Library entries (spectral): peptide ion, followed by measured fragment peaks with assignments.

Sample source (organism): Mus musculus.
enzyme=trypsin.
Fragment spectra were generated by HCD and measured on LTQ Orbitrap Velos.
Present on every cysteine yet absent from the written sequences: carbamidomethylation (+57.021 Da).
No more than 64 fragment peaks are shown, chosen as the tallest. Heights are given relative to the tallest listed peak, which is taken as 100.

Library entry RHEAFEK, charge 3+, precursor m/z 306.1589
69.071 5
70.066 18
72.081 4
83.086 4
84.045 37 Imm-E-18
84.081 100 Imm-K-17
85.065 4
86.097 25
95.086 6
102.055 41 Imm-E
110.072 18 Imm-H
111.117 6
112.087 10 Imm-R-17
112.113 4
119.049 7
120.081 91 Imm-F
123.080 7
123.117 5
129.102 44 y1-18
130.086 27 y1-17
133.590 23
139.074 6 b2-17(2+)
139.098 11
146.096 7
147.113 19 y1
147.588 19 b2(2+)
151.111 4
151.148 5
154.086 24
157.107 4
172.097 12
173.128 4
175.119 10
179.142 4
191.119 9
196.140 4
197.127 14
198.109 6
212.107 15 b3(2+)
224.624 10
240.135 6
242.662 4
247.625 13 b4(2+)
249.147 7
258.145 16 y2-18
264.156 30
266.170 9 a2
268.977 8
270.182 5
270.973 6
276.151 7 y2
277.141 9 b2-17
287.003 4
288.192 5
288.961 4
290.078 4
294.167 32 b2
295.166 4
322.183 4
328.186 7
423.212 19 b3
466.254 7 a4
494.247 21 b4
613.321 6
Match probability: 95%